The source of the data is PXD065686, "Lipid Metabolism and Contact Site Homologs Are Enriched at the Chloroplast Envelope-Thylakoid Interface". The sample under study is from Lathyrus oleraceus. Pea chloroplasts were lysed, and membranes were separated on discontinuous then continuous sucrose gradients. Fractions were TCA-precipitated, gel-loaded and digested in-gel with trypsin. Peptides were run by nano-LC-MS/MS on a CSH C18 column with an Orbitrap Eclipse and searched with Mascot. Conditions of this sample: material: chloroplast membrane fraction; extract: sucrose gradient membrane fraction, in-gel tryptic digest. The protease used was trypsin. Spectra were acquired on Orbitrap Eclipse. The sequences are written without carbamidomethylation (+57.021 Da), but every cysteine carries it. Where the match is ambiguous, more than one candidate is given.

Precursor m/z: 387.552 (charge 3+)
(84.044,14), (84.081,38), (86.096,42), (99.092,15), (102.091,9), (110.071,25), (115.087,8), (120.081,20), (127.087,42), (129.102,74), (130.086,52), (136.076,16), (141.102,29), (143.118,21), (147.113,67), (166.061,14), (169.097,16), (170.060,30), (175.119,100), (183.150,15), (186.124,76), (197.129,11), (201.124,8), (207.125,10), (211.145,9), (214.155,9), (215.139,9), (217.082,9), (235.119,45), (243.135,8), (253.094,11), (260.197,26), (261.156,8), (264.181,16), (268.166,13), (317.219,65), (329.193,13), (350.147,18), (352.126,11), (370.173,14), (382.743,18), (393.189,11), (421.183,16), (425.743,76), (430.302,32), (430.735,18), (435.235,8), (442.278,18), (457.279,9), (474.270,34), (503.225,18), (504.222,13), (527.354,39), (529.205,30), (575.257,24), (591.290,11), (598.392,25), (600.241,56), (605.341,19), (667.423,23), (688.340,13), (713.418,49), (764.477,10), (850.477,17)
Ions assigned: 147.113 y1 +K | 260.197 y2 +L | 317.219 y3 +G | 430.302 y4 +L | 527.354 y5 +P | 264.181 y5 2+ | 598.392 y6 +A | 713.418 y7 +D | 850.477 y8 +H | 425.743 y8 2+ | 474.270 y9 2+ +P | 129.102 y1-H2O | 130.086 y1-NH3 | 186.124 a2 | 268.166 internal-PLG | 350.147 internal-PHD | 421.183 internal-PHDA | 84.081 imm. K-NH3 | 86.096 imm. L/I | 110.071 imm. H
Call: NVPHDAPLGLK (0.99)
Formula: C52H85N15O15; Theoretical neutral mass: 1159.6350 Da; Intensity explained: 49%; Cleavages seen: 9 of 10; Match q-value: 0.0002; Measured neutral mass: 1159.634 Da; Order not shown by the fragments: N1-V2